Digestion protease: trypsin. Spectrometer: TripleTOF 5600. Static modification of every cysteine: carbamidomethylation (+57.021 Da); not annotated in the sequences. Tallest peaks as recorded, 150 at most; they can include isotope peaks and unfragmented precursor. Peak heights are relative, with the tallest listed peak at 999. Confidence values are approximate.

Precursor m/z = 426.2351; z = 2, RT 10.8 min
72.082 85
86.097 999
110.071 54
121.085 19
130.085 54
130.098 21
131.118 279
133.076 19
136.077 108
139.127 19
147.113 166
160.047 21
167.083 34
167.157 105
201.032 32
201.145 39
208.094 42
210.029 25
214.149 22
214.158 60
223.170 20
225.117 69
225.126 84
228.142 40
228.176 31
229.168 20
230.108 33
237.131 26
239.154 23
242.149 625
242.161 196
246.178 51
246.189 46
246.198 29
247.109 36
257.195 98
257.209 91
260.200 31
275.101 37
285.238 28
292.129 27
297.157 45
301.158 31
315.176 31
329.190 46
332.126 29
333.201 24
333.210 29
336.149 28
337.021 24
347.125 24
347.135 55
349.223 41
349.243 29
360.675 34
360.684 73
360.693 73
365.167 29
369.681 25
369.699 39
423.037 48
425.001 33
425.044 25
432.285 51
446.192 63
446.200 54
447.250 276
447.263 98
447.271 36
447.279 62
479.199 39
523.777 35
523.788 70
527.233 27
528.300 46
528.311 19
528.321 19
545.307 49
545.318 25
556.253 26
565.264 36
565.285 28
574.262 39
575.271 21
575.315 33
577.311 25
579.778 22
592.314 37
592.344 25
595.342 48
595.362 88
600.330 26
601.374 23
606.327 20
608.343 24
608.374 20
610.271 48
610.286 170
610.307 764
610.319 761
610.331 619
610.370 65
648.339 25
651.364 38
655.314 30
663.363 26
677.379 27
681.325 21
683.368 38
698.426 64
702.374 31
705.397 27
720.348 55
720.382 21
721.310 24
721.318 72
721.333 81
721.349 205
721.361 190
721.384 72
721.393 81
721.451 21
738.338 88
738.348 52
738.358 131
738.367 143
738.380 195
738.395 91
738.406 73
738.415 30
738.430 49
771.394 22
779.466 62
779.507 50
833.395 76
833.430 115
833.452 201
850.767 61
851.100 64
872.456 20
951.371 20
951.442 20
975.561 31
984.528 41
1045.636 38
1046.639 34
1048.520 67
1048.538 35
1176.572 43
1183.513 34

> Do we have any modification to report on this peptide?
No, nothing to report.

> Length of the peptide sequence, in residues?
Residue count: 8.

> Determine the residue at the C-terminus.
K = lysine.

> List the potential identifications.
{"IQYGGSVK": "confident"}

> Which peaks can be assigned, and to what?
72.082: V immonium
86.097: L/I immonium
130.085: y1-NH3
136.077: Y immonium
147.113: y1
214.158: a2
225.126: b2-NH3
242.149: b2
246.178: y2
333.210: y3
360.684: y7-H2O++
369.699: y7++
447.250: y5
592.314: y6-H2O
610.319: y6
721.349: y7-NH3
738.380: y7